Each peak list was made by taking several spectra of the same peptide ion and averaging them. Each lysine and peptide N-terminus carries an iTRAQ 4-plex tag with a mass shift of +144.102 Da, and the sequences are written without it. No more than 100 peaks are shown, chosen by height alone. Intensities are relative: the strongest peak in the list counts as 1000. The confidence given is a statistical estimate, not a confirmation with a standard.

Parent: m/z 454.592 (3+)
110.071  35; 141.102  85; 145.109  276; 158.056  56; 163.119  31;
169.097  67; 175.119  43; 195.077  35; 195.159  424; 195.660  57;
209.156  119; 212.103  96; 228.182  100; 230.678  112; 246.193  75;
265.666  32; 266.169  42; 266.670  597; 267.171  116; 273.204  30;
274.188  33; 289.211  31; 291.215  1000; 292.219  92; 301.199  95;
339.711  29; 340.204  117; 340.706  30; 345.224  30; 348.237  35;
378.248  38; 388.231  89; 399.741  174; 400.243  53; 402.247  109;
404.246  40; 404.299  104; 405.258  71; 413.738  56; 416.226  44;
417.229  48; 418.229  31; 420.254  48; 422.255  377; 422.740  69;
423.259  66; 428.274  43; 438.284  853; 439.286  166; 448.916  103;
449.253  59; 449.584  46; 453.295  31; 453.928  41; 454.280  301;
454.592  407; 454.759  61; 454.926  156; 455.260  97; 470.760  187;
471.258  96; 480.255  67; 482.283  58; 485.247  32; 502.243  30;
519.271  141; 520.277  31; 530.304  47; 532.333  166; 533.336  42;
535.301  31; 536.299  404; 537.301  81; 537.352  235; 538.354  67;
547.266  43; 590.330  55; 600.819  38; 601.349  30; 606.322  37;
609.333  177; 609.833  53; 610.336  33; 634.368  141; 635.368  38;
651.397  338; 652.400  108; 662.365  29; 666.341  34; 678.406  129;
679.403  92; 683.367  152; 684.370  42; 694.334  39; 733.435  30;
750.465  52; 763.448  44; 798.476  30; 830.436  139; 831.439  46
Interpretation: KDFFNMK (almost certain, 99%)
Modifications: only the fixed ones | Molecular formula: C55[13C]9H100N13[15N]3O14S | Monoisotopic mass: 1360.7539 Da | Bond coverage: 6 of 6 | Order taken from the database: none
Peak labels: intact tag 145.109, b(1)^2 209.156, b(2)^2 266.670, b(2)^2 M+1 267.171, y(1)-H2O 273.204, y(1)-NH3 274.188, y(1) 291.215, y(1) M+1 292.219, b(3)^2 340.204, b(3)^2 M+1 340.706, y(2)-H2O 404.246, b(4)^2 413.738, y(2) 422.255, y(2) M+1 423.259, prec-NH3^3 448.916, prec-NH3^3 M+1 449.253, prec-NH3^3 M+2 449.584, prec^3 454.592, prec^3 M+1 454.926, prec^3 M+2 455.260, b(5)^2 470.760, b(5)^2 M+1 471.258, y(3)-NH3 519.271, y(3)-NH3 M+1 520.277, b(2) 532.333, b(2) M+1 533.336, y(3) 536.299, y(3) M+1 537.301, y(4)-NH3 666.341, y(4) 683.367, y(4) M+1 684.370, y(5) 830.436, y(5) M+1 831.439

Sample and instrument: The sample was sourced from Plasmodium falciparum. Fragmentation method: HCD.